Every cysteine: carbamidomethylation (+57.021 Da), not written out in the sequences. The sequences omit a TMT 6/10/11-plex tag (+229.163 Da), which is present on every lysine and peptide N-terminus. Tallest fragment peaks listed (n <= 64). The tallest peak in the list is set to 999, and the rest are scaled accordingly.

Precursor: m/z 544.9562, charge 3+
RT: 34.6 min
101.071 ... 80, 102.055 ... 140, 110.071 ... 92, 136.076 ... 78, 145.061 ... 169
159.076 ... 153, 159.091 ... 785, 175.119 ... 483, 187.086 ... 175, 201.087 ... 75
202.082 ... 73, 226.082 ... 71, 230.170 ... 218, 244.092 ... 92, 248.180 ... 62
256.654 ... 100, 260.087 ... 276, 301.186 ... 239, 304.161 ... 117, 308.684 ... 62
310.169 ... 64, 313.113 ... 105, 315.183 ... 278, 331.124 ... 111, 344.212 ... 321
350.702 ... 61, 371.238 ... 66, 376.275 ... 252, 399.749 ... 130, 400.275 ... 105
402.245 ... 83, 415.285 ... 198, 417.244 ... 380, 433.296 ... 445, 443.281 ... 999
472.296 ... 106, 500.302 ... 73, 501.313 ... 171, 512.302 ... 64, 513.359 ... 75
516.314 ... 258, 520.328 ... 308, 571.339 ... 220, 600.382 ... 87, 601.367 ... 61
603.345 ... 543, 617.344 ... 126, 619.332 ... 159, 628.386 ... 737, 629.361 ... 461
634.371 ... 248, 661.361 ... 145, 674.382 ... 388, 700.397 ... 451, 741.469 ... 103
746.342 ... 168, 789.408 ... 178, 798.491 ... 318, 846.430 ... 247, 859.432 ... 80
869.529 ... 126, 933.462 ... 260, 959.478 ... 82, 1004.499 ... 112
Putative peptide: NVWASGDASVLER
Confidence: 0.99
Calculated monoisotopic mass: 1631.8470 Da | Explained intensity: 55% | Backbone bonds with an ion: 12 of 12 | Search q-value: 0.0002 | Observed mass: 1631.847 Da | Order taken from the database: none
Peak labels:
102.055  Imm-E
145.061  internal SG
159.076  internal AS
159.091  Imm-W
175.119  y1
230.170  whole tag
244.092  internal GDA
260.087  internal SGD
304.161  y2
331.124  internal ASGD
344.212  b1
415.285  a2
417.244  y3
443.281  b2
516.314  y4
601.367  a3
603.345  y5
629.361  b3
674.382  y6
700.397  b4
789.408  y7
846.430  y8
933.462  y9
959.478  b7
1004.499  y10

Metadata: The sample analysed here came from Oceanidesulfovibrio marinus. Recorded for this sample: run type: fraction series; strain: CS1; material: cells. The proteins had been digested by trypsin. The peptide ions were fragmented by HCD; the mass spectrometer was Q Exactive Plus.